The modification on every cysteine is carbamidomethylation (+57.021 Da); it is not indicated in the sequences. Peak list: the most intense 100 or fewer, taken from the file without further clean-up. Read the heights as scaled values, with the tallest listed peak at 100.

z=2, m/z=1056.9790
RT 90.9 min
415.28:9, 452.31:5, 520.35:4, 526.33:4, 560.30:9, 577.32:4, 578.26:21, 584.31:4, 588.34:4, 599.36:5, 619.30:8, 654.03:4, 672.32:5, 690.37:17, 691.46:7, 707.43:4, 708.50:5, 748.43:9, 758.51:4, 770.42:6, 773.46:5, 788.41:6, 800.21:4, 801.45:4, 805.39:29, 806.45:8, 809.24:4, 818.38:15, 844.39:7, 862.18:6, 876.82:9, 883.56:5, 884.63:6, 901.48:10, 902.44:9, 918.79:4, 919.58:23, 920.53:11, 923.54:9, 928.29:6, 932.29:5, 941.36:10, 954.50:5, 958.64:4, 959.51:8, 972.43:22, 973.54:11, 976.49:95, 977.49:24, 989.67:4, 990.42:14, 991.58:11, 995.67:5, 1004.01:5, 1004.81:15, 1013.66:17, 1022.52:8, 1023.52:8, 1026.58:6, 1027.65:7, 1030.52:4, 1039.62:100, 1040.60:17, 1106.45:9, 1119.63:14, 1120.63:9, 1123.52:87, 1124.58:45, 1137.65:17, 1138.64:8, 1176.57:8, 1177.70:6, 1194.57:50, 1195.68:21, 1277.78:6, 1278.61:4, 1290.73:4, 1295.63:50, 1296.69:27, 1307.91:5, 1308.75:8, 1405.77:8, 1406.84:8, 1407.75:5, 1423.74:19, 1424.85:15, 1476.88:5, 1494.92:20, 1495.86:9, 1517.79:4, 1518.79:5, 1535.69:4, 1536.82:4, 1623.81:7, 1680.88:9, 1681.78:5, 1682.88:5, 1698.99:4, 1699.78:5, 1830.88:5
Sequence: MTEQEAQTAFGNGGLYMEK(+8) [0.99]
Mods: a heavy SILAC label on K19
Monoisotopic mass: 2111.9383 Da
Precursor neutral mass: 2111.943 Da
Assigned peaks: 415.28: y3, 560.30: y4-H2O, 578.26: y4, 619.30: b5, 672.32: b6-H2O, 690.37: b6, 748.43: y6, 788.41: y7-NH3, 801.45: b7-NH3, 805.39: y7, 806.45: y7 isotope, 818.38: b7, 901.48: y8-H2O or b8-H2O, 919.58: y8 or b8, 959.51: y9-NH3, 972.43: b9-H2O, 973.54: b9-H2O isotope, 976.49: y9, 977.49: y9 isotope, 990.42: b9, 991.58: b9 isotope, 1106.45: y10-NH3, 1123.52: y10, 1124.58: y10 isotope, 1137.65: b10, 1138.64: b10 isotope, 1176.57: b11-H2O or y11-H2O, 1194.57: y11, 1195.68: y11 isotope, 1295.63: y12, 1296.69: y12 isotope, 1423.74: y13, 1424.85: y13 isotope, 1494.92: y14, 1495.86: y14 isotope, 1517.79: b15-H2O, 1518.79: b15-NH3, 1535.69: b15, 1536.82: b15 isotope, 1623.81: y15

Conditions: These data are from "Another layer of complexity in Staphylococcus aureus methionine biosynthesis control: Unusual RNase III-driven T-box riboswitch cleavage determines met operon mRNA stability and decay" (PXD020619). Species of origin: Staphylococcus aureus subsp. aureus str. Newman. Proteolysis: trypsin. The peptide ions were fragmented by CID. Expect fragment mass errors of up to 0.5 m/z.